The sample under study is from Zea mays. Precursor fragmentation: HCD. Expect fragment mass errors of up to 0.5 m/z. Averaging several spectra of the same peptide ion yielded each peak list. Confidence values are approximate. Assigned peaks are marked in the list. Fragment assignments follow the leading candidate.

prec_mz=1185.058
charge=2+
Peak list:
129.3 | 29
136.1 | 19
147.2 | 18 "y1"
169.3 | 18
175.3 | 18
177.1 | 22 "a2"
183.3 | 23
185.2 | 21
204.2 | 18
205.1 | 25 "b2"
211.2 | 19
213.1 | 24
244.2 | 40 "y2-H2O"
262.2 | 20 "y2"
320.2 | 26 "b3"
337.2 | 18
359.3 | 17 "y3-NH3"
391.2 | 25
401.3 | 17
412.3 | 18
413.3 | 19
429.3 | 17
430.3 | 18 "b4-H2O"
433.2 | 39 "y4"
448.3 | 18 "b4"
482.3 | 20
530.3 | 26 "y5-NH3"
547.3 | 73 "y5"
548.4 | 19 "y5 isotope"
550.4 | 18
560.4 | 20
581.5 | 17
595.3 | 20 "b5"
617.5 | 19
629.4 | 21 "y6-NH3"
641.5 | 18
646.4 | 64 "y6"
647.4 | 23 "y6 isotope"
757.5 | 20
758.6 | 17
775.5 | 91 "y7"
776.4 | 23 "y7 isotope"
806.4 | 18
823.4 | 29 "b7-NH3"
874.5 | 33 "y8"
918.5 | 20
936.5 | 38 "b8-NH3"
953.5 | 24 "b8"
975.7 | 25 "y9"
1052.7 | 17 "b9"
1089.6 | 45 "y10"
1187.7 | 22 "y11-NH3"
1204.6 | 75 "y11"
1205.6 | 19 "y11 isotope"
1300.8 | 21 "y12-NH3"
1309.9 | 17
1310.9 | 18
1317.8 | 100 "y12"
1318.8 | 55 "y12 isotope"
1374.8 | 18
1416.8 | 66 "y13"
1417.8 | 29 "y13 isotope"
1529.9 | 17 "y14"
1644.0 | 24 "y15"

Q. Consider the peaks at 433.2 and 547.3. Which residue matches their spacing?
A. Peak-to-peak difference 114.1; matches asparagine (N), residue mass 114.0.

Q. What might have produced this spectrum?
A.
1) GFDQFMNLVIDNTVEVNGNDK - 99%

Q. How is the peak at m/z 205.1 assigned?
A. m/z: 205.1 | Ion: b2 | Description: the first 2 residues (GF), charge 1+